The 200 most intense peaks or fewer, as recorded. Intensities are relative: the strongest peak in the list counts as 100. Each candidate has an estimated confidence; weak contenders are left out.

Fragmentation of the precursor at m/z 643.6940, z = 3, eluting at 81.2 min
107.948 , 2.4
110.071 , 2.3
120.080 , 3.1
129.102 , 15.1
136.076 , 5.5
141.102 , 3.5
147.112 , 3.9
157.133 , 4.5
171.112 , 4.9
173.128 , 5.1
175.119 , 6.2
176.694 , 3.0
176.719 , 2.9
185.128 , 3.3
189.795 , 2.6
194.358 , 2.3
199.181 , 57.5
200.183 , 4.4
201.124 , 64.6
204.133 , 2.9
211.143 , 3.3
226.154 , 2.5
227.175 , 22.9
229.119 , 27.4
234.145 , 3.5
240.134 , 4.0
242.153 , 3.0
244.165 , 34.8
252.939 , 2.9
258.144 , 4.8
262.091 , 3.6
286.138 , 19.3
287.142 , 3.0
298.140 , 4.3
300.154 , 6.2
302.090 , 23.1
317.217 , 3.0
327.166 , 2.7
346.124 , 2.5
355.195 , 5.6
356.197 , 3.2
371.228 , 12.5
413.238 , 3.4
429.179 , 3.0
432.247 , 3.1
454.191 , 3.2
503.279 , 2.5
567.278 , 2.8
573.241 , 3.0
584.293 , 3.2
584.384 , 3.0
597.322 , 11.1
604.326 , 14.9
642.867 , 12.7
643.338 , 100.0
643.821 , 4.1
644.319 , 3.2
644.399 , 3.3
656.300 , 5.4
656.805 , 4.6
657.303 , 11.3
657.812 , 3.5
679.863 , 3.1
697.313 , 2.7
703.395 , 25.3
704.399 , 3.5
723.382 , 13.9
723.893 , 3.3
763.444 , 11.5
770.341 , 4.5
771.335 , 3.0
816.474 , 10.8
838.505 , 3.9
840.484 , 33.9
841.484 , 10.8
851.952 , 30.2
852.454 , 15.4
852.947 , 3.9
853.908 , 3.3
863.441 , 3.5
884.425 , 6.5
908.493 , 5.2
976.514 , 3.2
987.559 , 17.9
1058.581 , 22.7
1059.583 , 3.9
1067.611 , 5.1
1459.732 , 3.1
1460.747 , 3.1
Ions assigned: y_1-H2O = 129.102, Y immonium = 136.076, y_1 = 147.112, a_2 = 199.181, a_2 13C = 200.183, y_2-H2O = 226.154, b_2 = 227.175, LGS-H2O internal = 240.134, y_2 = 244.165, LGS internal = 258.144, y_3-H2O = 355.195, b_4 = 371.228, PEKLE internal = 597.322, y_11++ = 679.863, y_12++ = 723.382, y_7 = 840.484, y_7 13C = 841.484, y_15++ = 851.952, y_15++ 13C = 852.454, y_16++ = 908.493, b_9 = 976.514, y_9 = 1067.611
Likeliest peptide: ILGSLSYQNIPEKLEPK
Estimated confidence: high
Elemental formula: C88H145N21O27
Precursor error: -0.9 ppm
Intensity explained: 36%
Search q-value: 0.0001
Residues the ladder does not order: G3-S4, Y7-Q8, P11-E15

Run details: Experimental condition: organism: Liquorilactobacillus hordei; strain: TMW 1.1822; material: whole culture cells; treatment: none (single culture); time: 10 hour; medium: water kefir medium. Proteolysis: trypsin. Instrument: Q Exactive HF (fragmentation by HCD).